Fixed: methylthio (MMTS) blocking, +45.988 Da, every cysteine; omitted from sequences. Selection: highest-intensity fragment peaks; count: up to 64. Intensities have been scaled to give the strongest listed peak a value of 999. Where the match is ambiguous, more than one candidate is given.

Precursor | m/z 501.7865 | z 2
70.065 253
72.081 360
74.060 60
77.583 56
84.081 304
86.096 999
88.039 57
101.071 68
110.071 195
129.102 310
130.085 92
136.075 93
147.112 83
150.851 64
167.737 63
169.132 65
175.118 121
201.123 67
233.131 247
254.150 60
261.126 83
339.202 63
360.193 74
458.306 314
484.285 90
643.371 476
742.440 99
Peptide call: M(+15.99)IVPLQSAK, 90%
Molecular formula: C44H79N11O13S; Error: +0.5 ppm; Share of listed intensity explained: 74%; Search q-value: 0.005; Species: Saccharomyces cerevisiae; Residues whose order the peaks leave open: M1-I2, P4-A8
Ion assignments:
147.112: y1 +K
643.371: y6
742.440: y7 +V
261.126: b2 +M(+15.99)I
360.193: b3 +V
129.102: y1-H2O
130.085: y1-NH3
201.123: y2-NH3
233.131: a2
339.202: internal PLQ
70.065: imm. P
72.081: imm. V
84.081: imm. K-NH3
86.096: imm. L/I
101.071: imm. Q

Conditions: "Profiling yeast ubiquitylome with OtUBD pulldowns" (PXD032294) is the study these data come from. Organism of origin: Saccharomyces cerevisiae. Sample conditions: material: whole cell lysate, affinity pulldown eluate; medium: YPD; time: mid-exponential phase. Proteolysis: trypsin. The mass spectrometer was Q Exactive.